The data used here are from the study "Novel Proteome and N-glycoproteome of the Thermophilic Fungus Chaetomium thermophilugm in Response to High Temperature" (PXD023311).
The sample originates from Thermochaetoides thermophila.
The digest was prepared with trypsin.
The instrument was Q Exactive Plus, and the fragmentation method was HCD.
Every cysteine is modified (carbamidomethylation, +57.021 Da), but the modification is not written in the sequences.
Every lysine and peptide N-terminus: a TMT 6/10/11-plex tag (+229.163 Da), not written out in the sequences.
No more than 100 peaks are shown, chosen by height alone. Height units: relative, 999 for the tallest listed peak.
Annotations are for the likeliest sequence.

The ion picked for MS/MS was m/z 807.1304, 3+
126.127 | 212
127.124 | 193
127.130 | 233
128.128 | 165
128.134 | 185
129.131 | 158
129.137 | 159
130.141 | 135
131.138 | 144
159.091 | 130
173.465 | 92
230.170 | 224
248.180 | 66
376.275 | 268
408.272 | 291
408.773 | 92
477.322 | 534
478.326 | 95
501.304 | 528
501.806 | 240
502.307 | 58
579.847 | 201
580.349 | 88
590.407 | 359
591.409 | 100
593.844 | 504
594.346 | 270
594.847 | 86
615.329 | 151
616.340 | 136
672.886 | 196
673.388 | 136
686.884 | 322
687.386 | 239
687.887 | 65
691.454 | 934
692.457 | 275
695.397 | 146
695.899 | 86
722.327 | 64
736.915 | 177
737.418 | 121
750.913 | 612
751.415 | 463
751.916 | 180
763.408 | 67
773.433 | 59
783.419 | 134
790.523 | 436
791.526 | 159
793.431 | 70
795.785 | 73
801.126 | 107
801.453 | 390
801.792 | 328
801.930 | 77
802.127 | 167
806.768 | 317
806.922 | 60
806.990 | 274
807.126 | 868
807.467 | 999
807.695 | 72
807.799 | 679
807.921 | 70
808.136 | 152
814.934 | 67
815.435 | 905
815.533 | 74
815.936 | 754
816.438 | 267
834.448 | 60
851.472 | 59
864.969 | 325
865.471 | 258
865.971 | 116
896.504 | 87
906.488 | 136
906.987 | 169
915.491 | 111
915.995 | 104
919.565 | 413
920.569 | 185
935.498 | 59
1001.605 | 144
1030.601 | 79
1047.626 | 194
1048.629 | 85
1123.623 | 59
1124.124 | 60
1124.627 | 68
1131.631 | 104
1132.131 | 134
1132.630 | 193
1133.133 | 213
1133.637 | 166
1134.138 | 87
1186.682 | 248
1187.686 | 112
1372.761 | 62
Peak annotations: 376.275: y1; 477.322: y2; 590.407: y3; 691.454: y4; 790.523: y5; 919.565: y6; 1047.626: y7; 815.533: b3; 408.272: b3++; 1001.605: b5; 501.304: b5++; 1186.682: b7; 593.844: b7++; 1372.761: b8; 686.884: b8++; 750.913: b9++; 815.435: b10++; 864.969: b11++; 915.491: b12++; 1030.601: y7-NH3; 906.488: b12-H2O++; 906.987: b12-NH3++; 801.126: parent-H2O+++; 801.453: parent-NH3+++; 807.126: parent+++; 159.091: immonium W; 230.170: cleaved tag; 126.127: reporter ion; 127.124: reporter ion; 127.130: reporter ion; 128.128: reporter ion; 128.134: reporter ion; 129.131: reporter ion; 129.137: reporter ion; 130.141: reporter ion; 131.138: reporter ion; 408.773: b3++ iso1; 478.326: y2 iso1; 501.806: b5++ iso1; 502.307: b5++ iso2; 591.409: y3 iso1; 594.346: b7++ iso1; 594.847: b7++ iso2; 687.386: b8++ iso1; 687.887: b8++ iso2; 692.457: y4 iso1; 751.415: b9++ iso1; 751.916: b9++ iso2; 791.526: y5 iso1; 801.792: parent-NH3+++ iso1; 802.127: parent-NH3+++ iso2; 807.467: parent+++ iso1; 807.799: parent+++ iso2; 808.136: parent+++ iso3; 815.936: b10++ iso1; 816.438: b10++ iso2; 865.471: b11++ iso1; 865.971: b11++ iso2; 915.995: b12++ iso1; 920.569: y6 iso1; 1048.629: y7 iso1; 1187.686: b7 iso1
Call: IKDAN(+0.98)GQWQEVTLTK
How sure: very strong, 98%
Molecular formula: C100[13C]12H182N23[15N]3O32 | Calculated mass: 2418.3727 Da | Intensity explained: 80% | Backbone bonds with an ion: 10 of 14 | Taxon: Chaetomium thermophilum | Observed mass: 2418.369 Da